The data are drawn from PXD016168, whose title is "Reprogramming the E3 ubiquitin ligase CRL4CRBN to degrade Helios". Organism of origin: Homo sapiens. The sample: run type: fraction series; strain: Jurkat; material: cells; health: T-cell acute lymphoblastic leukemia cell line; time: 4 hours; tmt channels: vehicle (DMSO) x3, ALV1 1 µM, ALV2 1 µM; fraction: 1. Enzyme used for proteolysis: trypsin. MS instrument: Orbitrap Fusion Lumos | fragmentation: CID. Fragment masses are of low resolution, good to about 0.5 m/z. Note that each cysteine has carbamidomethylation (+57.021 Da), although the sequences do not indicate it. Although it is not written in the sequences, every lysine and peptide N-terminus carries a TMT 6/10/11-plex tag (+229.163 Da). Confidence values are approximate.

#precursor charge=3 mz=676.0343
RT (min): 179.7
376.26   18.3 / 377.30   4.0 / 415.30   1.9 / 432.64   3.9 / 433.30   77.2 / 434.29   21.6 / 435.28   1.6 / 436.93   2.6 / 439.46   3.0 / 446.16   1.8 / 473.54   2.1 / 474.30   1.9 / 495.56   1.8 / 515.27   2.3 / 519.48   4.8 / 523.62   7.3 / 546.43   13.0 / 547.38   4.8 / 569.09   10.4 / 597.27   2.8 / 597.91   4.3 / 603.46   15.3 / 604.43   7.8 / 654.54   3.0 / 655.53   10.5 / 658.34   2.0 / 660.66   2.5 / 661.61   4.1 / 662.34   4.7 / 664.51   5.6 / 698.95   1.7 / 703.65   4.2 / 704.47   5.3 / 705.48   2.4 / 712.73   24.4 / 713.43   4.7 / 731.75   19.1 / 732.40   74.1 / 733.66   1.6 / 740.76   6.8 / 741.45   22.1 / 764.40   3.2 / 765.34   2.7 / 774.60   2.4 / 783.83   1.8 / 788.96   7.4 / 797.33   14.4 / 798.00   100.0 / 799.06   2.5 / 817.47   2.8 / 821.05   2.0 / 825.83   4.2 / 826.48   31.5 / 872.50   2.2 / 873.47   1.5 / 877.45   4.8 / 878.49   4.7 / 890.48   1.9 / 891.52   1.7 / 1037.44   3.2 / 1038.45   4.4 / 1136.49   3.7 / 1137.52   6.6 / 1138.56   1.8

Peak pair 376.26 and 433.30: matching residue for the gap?
The difference is 57.04, which corresponds to glycine (G), residue mass 57.02.

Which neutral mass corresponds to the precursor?
Computed: 2025.081 Da. Method: (m/z − 1.00728) × 3.

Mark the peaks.
376.26 = y1, 377.30 = y1 M+1, 433.30 = y2, 434.29 = y2 M+1, 546.43 = y3, 547.38 = y3 M+1, 569.09 = b7^2, 597.27 = b8^2, 603.46 = y4, 604.43 = y4 M+1, 704.47 = y5, 705.48 = y5 M+1, 712.73 = b10^2, 731.75 = b11-18^2, 764.40 = b4, 797.33 = b12^2, 872.50 = y7-18, 873.47 = y7-18 M+1, 877.45 = b5, 890.48 = y7, 1037.44 = b6, 1136.49 = b7

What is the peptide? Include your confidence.
CFNILCVGETGLGK
Match probability: 0.90
Next best: CFNILCVGETGIGK, 0.10

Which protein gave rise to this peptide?
Septin-6 (SEPTIN6, Q14141), residues 42 to 55; it is shared, with other genes numbering 2.

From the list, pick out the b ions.
b4, b5, b6, b7, b8, b10 and b12.

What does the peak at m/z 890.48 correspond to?
Peak at m/z 890.48, assigned y7: the last 7 residues (GETGLGK), charge 1+.